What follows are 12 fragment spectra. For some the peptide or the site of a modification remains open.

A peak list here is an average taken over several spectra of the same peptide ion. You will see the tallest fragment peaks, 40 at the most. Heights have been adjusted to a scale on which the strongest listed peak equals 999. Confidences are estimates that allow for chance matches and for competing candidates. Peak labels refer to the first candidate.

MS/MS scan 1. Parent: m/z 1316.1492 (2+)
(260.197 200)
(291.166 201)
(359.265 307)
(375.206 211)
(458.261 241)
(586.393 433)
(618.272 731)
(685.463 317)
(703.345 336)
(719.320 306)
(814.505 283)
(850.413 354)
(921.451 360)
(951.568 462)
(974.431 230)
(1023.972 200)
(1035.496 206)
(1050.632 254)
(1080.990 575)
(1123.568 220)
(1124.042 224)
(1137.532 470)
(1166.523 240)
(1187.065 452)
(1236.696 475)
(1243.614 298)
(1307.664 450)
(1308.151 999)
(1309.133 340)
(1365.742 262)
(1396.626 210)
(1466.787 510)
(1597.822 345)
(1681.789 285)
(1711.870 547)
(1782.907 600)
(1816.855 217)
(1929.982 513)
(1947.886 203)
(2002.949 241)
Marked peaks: 291.166 y3, 618.272 y6, 719.320 y7, 1166.523 y11-NH3, 1782.907 b16-NH3, 1307.664 precursor-NH3²⁺, 1308.151 precursor-NH3²⁺ isotope
Possible sequences:
1. MTGIVKWFNADKGFGFITPDDGSK, probability 45%
2. MTGLVKWFNADKGFGFITPDDGSK, probability 15%
I/L variants: identical fragment masses.

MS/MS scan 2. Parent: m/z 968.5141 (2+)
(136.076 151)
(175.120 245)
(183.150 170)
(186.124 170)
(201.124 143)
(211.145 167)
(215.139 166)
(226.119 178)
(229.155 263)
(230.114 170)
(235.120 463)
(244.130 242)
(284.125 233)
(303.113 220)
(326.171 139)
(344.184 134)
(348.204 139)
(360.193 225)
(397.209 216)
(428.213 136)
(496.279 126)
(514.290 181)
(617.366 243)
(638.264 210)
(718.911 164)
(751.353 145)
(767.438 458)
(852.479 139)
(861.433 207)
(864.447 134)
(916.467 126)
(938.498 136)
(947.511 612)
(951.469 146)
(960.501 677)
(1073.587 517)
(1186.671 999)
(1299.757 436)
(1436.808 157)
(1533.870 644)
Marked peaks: 175.120 y1, 617.366 y5, 861.433 y7, 960.501 y8, 1073.587 y9, 1186.671 y10, 1299.757 y11, 1436.808 y12, 718.911 y12²⁺, 1533.870 y13, 767.438 y13²⁺, 201.124 int VT, 230.114 int QT, 235.120 int PH, 348.204 int PHI
Possible sequences:
1. [Acetyl]-MQTPHILIVEDELVTR, probability 99%
Modified residues: acetylation on the N-terminus

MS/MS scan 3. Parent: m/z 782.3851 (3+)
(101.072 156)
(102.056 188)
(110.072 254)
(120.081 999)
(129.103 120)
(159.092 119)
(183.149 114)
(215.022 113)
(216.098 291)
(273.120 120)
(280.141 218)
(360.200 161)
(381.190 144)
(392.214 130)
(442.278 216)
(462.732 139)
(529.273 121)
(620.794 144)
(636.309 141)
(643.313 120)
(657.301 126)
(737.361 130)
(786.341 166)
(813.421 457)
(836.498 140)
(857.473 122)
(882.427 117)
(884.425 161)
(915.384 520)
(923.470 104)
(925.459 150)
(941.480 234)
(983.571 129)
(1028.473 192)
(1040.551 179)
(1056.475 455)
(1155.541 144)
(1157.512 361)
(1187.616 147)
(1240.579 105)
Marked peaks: 360.200 y4, 636.309 y6, 737.361 y7, 884.425 y8, 1056.475 y10, 1155.541 y11, 101.072 Imm-Q, 102.056 Imm-E, 120.081 Imm-F
Possible sequences:
1. N[Deamidated]TGIYLTGLQQVGDFTFEGAGR, probability 70%
2. NTGIYLTGLQ[Deamidated]QVGDFTFEGAGR, probability 10%
3. NTGIYLTGLQQ[Deamidated]VGDFTFEGAGR, probability 5%
These differ only in where the modification sits.

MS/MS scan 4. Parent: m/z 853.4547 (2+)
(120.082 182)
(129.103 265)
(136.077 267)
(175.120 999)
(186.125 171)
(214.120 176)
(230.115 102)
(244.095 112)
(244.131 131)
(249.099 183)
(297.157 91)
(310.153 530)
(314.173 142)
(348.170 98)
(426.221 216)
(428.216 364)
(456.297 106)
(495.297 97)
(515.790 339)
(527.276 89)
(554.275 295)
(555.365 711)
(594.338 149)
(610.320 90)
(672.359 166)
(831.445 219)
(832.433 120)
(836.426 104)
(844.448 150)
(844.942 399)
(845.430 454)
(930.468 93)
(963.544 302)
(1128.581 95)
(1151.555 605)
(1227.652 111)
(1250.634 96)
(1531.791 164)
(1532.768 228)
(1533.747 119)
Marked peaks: 175.120 y1, 456.297 y4, 555.365 y5, 214.120 b2, 1151.555 b10, 1250.634 b11, 1531.791 b14, 963.544 y9-NH3, 1227.652 y11-NH3, 297.157 b3-H2O, 186.125 a2, 844.448 precursor-H2O²⁺, 844.942 precursor-NH3²⁺, 120.082 Imm-F, 136.077 Imm-Y
Possible sequences:
1. NVTFTYPGRDVPALR, probability 90%
Modified residues: none

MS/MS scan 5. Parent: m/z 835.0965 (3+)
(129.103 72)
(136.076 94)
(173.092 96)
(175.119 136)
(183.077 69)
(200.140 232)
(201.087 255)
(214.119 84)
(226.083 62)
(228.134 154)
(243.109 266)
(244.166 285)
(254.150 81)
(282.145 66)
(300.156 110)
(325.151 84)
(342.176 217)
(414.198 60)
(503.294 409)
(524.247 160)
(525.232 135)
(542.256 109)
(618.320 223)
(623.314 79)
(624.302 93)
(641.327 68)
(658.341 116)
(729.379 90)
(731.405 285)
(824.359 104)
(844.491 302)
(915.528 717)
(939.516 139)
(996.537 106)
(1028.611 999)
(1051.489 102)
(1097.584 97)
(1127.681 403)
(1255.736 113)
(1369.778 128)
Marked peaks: 244.166 y2, 658.341 y6, 729.379 y7, 939.516 y9, 996.537 y10, 1097.584 y11, 228.134 b2, 824.359 b8, 1051.489 b10, 129.103 y1-H2O, 200.140 a2, 282.145 int GIE-H2O, 300.156 int GIE, 136.076 Imm-Y
Possible sequences:
1. NISM[Oxidation]GAAYLNILETGPLAGIEDPK, probability 90%
Modified residues: oxidation on M4

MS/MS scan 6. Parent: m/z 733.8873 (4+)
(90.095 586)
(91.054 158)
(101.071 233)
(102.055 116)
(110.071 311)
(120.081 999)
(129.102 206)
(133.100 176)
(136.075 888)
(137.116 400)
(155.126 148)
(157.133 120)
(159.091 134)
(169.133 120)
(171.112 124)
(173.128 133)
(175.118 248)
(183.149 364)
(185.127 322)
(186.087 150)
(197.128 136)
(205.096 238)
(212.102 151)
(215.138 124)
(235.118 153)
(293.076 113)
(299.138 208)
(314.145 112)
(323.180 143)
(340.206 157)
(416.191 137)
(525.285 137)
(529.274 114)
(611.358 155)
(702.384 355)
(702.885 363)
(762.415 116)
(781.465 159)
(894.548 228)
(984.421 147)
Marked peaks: 175.118 y1, 702.384 y12²⁺, 212.102 b2, 299.138 a3, 101.071 Imm-Q, 102.055 Imm-E, 110.071 Imm-H, 120.081 Imm-F, 702.885 y12²⁺ isotope
Possible sequences:
1. NPDAQPHSINLTQLPISEADRLFLSR, probability 60%

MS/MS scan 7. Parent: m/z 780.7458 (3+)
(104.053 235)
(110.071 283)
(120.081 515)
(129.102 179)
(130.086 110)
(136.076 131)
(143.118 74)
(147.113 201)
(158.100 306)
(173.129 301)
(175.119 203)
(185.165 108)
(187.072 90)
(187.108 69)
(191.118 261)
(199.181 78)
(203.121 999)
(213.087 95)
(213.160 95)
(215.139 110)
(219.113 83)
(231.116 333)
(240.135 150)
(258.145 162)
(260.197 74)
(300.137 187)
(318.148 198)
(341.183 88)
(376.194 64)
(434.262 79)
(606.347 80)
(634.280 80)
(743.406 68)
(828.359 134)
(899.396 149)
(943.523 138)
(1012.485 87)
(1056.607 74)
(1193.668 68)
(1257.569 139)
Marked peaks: 147.113 y1, 260.197 y2, 434.262 y4, 606.347 y6, 743.406 y7, 943.523 y9, 1056.607 y10, 1193.668 y11, 231.116 b2, 318.148 b3, 129.102 y1-H2O, 130.086 y1-NH3, 300.137 b3-H2O, 203.121 a2, 187.072 int GE, 187.108 int VS, 215.139 int LT, 240.135 int GSI-H2O, 258.145 int GSI, 104.053 Imm-M, 110.071 Imm-H
Possible sequences:
1. MVSLTGSIATGEHIISHTASSIK, probability 90%
Modified residues: none

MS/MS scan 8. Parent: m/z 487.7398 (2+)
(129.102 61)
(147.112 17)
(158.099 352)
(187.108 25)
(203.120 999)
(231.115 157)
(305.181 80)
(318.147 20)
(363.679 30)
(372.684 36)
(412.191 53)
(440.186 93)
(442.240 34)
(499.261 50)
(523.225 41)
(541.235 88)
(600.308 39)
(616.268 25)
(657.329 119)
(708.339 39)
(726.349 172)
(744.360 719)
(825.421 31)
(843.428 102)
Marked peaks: 147.112 y1, 305.181 y3, 442.240 y4, 499.261 y5, 600.308 y6, 657.329 y7, 744.360 y8, 372.684 y8²⁺, 843.428 y9, 231.115 b2, 318.147 b3, 129.102 y1-H2O, 187.108 y2-NH3, 726.349 y8-H2O, 363.679 y8-H2O²⁺, 825.421 y9-H2O, 203.120 a2
Possible sequences:
1. MVSGTGHTGK, probability 99%
Modified residues: none

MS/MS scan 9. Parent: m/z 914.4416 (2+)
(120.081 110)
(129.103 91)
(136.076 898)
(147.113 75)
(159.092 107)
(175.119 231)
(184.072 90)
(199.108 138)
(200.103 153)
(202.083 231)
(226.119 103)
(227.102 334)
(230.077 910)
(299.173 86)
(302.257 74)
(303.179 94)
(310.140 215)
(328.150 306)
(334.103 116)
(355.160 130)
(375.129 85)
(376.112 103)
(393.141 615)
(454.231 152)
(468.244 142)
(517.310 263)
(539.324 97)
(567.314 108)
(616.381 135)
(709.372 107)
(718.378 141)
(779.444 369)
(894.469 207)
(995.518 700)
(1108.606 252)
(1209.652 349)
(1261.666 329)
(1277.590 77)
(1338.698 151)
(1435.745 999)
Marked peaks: 175.119 y1, 303.179 y2, 517.310 y4, 616.381 y5, 779.444 y6, 894.469 y7, 995.518 y8, 1108.606 y9, 1209.652 y10, 1338.698 y11, 1435.745 y12, 718.378 y12²⁺, 230.077 b2, 393.141 b3, 709.372 y12-H2O²⁺, 375.129 b3-H2O, 376.112 b3-NH3, 202.083 a2, 199.108 int PE-CO, 227.102 int PE, 310.140 int PET-H2O, 328.150 int PET, 136.076 Imm-Y
Possible sequences:
1. NDYPETITDYVTLQR, probability 99%
Modified residues: none

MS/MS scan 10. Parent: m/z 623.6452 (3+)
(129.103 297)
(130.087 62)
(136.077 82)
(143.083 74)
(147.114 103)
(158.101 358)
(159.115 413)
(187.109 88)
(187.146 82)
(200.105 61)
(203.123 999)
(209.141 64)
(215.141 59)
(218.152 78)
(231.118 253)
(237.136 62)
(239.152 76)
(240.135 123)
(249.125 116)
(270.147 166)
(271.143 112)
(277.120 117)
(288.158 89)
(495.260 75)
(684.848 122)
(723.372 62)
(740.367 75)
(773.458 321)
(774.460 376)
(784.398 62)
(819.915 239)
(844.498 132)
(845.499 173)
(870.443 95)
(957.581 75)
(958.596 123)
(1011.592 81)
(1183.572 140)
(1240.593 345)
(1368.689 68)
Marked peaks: 147.114 y1, 218.152 y2, 495.260 y4, 723.372 y6, 870.443 y7, 1183.572 y10, 1240.593 y11, 1368.689 y12, 684.848 y12²⁺, 784.398 y14²⁺, 819.915 y15²⁺, 231.118 b2, 129.103 y1-H2O, 130.087 y1-NH3, 740.367 y13-NH3²⁺, 203.123 a2, 143.083 int AA, 200.105 int AQ, 271.143 int AAQ, 136.077 Imm-Y
Possible sequences:
1. MVAAQKGPTDFVENYAK, probability 99%
Modified residues: none

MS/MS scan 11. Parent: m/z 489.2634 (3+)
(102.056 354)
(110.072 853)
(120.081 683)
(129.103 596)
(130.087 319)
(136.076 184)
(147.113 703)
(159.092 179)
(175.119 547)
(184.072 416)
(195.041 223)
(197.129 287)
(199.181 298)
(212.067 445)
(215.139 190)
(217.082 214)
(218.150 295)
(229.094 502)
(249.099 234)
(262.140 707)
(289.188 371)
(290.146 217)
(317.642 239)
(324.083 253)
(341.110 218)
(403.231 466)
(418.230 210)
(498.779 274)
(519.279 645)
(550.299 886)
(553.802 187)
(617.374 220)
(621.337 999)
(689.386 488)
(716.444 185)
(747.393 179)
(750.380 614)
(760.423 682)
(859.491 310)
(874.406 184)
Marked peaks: 147.113 y1, 218.150 y2, 289.188 y3, 418.230 y4, 519.279 y5, 689.386 y7, 760.423 y8, 859.491 y9, 498.779 y10²⁺, 229.094 b2, 129.103 y1-H2O, 130.087 y1-NH3, 553.802 y11-H2O²⁺, 212.067 b2-NH3, 102.056 Imm-E, 110.072 Imm-H
Possible sequences:
1. NNLQHVAGITEAAK, probability 99%
Modified residues: none

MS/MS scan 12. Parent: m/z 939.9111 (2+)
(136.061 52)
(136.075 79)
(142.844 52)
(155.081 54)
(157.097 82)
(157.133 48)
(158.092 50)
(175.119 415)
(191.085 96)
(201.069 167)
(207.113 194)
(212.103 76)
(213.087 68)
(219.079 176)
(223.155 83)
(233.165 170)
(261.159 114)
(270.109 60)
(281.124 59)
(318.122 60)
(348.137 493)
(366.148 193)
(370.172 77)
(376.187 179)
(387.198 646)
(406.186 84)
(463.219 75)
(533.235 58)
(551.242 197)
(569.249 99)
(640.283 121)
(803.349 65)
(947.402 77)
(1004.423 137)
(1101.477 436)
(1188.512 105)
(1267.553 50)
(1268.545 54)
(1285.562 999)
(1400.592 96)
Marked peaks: 175.119 y1, 406.186 y3, 569.249 y4, 640.283 y5, 803.349 y6, 947.402 y8, 1004.423 y9, 1101.477 y10, 551.242 y10²⁺, 1188.512 y11, 1285.562 y12, 1400.592 y13, 219.079 b2, 366.148 b3, 158.092 y1-NH3, 318.122 y2-NH3, 1267.553 y12-H2O, 1268.545 y12-NH3, 201.069 b2-H2O, 348.137 b3-H2O, 191.085 a2, 155.081 int PG, 212.103 int PGG, 213.087 int DP, 233.165 int FL-CO, 261.159 int FL, 376.187 int FLD, 463.219 int SFLD, 533.235 int PGGSYA, 136.075 Imm-Y
Possible sequences:
1. MSFLDPSPGGSYAYAC[Carbamidomethyl]R, probability 99%
Modified residues: carbamidomethylation on C16

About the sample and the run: Taxon: Escherichia coli. Precursors were fragmented using HCD.